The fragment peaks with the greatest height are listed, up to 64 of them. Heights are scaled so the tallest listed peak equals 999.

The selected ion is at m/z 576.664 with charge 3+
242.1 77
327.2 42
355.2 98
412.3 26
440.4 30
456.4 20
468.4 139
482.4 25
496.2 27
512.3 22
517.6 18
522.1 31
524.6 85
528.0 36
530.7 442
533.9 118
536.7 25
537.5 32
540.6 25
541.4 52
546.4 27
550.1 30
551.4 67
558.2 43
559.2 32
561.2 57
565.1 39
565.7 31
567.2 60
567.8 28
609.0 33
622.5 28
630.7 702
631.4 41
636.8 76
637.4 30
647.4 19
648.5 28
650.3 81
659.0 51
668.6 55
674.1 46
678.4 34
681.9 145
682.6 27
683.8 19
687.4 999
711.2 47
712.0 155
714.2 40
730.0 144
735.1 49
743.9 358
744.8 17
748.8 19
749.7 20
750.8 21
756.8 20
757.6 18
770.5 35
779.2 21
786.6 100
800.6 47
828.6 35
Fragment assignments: y12^2+ (687.4) | y11^2+ (630.7) | y9^2+ (530.7) | y13^2+ (743.9) | b5 (468.4) | b4 (355.2) | b3 (242.1) | b7 (668.6) | y4 (541.4) | y14^2+ (800.6) | y6 (770.5) | y3 (412.3)
Ranked matches:
1) GALLITVPGK(+8)NDEVQR(+10)	99%
Modified residues: a heavy SILAC label on K10 and a heavy SILAC label on R16
Elemental formula: C62[13C]12H128N16[15N]6O24
Monoisotopic mass: 1726.9697 Da
From protein: Uncharacterized protein (NWMN_1278, A0A0H3K8J2)
Species: Staphylococcus aureus
Residues whose order the peaks leave open: G1-A2, T6-V7, P8-K10, N11-D12, V14-R16

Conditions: Material from Staphylococcus aureus subsp. aureus str. Newman was analysed. Digestion protease: trypsin. Acquired with CID fragmentation. Fragment m/z values are accurate only to about 0.5.